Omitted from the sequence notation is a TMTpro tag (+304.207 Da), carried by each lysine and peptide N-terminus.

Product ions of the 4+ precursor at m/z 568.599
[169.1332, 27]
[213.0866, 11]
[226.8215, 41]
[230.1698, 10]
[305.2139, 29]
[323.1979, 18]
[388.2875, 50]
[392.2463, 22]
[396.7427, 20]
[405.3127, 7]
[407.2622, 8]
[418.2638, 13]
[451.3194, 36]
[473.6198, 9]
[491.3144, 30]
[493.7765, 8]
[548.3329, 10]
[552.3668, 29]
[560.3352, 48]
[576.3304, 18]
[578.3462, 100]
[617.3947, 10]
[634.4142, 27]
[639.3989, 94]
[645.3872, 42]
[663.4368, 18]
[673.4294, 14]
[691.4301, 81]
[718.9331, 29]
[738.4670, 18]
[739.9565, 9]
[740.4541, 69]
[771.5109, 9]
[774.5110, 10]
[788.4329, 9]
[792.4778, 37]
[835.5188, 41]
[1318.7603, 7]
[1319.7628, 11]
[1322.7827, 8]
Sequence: SVSLTPDKPVSTK [0.99]
Modified residues: only the fixed ones
Elemental formula: C83[13C]21H178N18[15N]6O30
Monoisotopic mass: 2270.3667 Da
Share of listed intensity explained: 72%
Stretches of unproven order: P6-D7
Interpreted peaks: 213.0866 PD internal | 305.2139 intact tag | 392.2463 b1 | 418.2638 y5^2 | 451.3194 y1 | 491.3144 b2 | 548.3329 DK internal | 552.3668 y2 | 560.3352 b3-H2O | 578.3462 b3 | 634.4142 y6^2 | 639.3989 y3 | 645.3872 PDK internal | 663.4368 a4 | 691.4301 b4 | 718.9331 b8^2 | 738.4670 y4 | 740.4541 y8^2 | 792.4778 b5 | 835.5188 y5

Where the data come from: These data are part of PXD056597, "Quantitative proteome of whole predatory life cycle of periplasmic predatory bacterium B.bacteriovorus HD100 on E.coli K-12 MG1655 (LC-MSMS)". This one is from Bdellovibrio bacteriovorus HD100. Recorded for this sample: strain: HD100 and K-12 MG1655; material: cell pellet; genotype: wild type; medium: Ca/HEPES buffer. Protease: trypsin. The peptides were measured on Orbitrap Fusion Lumos.